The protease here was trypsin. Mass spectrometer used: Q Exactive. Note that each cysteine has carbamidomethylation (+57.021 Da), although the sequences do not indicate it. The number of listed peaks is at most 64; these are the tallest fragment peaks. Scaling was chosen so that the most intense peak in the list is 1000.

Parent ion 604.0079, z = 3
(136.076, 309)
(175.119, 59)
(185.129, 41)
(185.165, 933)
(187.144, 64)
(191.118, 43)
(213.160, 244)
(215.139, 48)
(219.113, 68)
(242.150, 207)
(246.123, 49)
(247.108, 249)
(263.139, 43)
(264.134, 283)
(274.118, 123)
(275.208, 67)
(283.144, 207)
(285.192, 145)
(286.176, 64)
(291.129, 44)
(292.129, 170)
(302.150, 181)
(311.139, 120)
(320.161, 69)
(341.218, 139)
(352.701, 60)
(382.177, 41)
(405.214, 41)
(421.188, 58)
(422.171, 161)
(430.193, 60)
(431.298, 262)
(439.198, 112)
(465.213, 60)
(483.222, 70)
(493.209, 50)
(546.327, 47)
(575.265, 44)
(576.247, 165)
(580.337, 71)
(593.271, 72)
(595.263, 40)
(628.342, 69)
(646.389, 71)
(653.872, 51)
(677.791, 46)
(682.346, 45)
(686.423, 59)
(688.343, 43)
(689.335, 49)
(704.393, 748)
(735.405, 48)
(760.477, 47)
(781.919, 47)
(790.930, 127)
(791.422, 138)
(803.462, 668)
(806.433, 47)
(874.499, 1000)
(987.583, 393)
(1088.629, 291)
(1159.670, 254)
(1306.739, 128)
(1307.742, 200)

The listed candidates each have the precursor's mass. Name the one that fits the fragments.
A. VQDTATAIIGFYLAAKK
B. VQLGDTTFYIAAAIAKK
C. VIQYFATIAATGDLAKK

Answer: C

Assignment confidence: 0.99
Ion assignments: {"imm. Y": 136.076, "int. IA": 185.129, "a(2)": 185.165, "int. TI-28": 187.144, "int. FA-28": 191.118, "b(2)": 213.160, "int. TI": 215.139, "int. FA": 219.113, "int. IQ": 242.150, "int. QY-28": 264.134, "y(2)": 275.208, "int. YF-28": 283.144, "int. ATI": 286.176, "int. QY": 292.129, "int. FAT-18": 302.150, "int. YF": 311.139, "int. FAT": 320.161, "b(3)": 341.218, "int. YFA": 382.177, "int. IQY": 405.214, "int. QYF": 439.198, "int. YFAT": 483.222, "y(12)^2+": 580.337, "y(13)^2+": 653.872, "y(14)^2+": 735.405, "y(8)": 803.462, "y(9)": 874.499, "y(10)": 987.583, "y(11)": 1088.629, "y(12)": 1159.670, "y(13)": 1306.739, "y(13) 13C": 1307.742}